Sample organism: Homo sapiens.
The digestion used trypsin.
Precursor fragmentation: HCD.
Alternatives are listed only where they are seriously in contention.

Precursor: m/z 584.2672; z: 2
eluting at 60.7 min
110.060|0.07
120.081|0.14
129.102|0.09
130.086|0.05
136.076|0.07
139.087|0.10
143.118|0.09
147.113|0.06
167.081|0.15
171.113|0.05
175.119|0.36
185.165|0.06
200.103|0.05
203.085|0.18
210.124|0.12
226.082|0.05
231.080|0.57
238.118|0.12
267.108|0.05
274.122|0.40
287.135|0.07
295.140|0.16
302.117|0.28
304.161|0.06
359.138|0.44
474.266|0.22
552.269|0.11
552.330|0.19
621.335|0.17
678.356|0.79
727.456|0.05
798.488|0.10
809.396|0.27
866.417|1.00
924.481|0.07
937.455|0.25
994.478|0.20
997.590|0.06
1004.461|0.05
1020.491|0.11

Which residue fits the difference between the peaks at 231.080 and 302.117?
Difference 71.037, in line with alanine (A) (residue mass 71.037).

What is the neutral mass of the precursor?
Mass (neutral) 1166.520 Da, computed as (m/z − 1.00728) × 2.

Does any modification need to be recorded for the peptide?
Yes, this peptide carries acetylation on the N-terminus.

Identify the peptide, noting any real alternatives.
#1 [+42.0106]-MGAGMGFGLER, 99%

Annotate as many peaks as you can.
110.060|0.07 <?>
120.081|0.14 <imm(F)>
129.102|0.09 <?>
130.086|0.05 <?>
136.076|0.07 <?>
139.087|0.10 <?>
143.118|0.09 <internal GL-CO>
147.113|0.06 <?>
167.081|0.15 <?>
171.113|0.05 <internal GL>
175.119|0.36 <y1>
185.165|0.06 <?>
200.103|0.05 <?>
203.085|0.18 <a2>
210.124|0.12 <?>
226.082|0.05 <?>
231.080|0.57 <b2>
238.118|0.12 <?>
267.108|0.05 <?>
274.122|0.40 <a3>
287.135|0.07 <y2-NH3>
295.140|0.16 <?>
302.117|0.28 <b3>
304.161|0.06 <y2>
359.138|0.44 <b4>
474.266|0.22 <y4>
552.269|0.11 <?>
552.330|0.19 <?>
621.335|0.17 <y5>
678.356|0.79 <y6>
727.456|0.05 <?>
798.488|0.10 <?>
809.396|0.27 <y7>
866.417|1.00 <y8>
924.481|0.07 <?>
937.455|0.25 <y9>
994.478|0.20 <y10>
997.590|0.06 <?>
1004.461|0.05 <?>
1020.491|0.11 <?>

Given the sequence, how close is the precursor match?
The calculated m/z equals 584.2679; accordingly, the error equals -1.2 ppm.